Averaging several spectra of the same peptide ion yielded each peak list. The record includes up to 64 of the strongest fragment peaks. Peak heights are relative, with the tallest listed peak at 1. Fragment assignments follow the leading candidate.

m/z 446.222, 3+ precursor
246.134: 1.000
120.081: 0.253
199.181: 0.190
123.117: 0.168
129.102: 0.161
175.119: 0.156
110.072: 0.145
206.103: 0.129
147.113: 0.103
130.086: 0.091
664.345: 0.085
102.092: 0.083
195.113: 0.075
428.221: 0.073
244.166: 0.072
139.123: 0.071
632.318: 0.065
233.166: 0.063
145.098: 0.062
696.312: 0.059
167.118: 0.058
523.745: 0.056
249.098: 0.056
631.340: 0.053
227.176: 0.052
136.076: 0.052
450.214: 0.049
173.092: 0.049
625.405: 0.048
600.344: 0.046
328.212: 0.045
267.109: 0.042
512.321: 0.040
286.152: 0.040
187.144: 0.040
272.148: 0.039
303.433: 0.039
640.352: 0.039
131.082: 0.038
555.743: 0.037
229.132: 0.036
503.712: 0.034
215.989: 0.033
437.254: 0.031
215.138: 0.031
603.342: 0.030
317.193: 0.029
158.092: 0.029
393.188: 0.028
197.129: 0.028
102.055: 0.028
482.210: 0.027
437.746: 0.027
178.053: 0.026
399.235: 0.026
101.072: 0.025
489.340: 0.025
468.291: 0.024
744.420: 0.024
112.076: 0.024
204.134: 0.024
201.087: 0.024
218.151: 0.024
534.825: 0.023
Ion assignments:
175.119	y1 +R
482.210	y8^2
555.743	y9^2 +F
227.176	b2 +LL
158.092	y1-NH3
450.214	y8-CH4SO^2
523.745	b9-NH3^2
199.181	a2
110.072	immonium H
120.081	immonium F
Possible identities:
- LLFNM(ox)GM(ox)HSVR 0.90
Mods: oxidation on M5 and oxidation on M7 | Molecular formula: C57H93N17O16S2 | Explained intensity: 21% | Species: Escherichia coli

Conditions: Derived from Escherichia coli. The fragmentation method was HCD.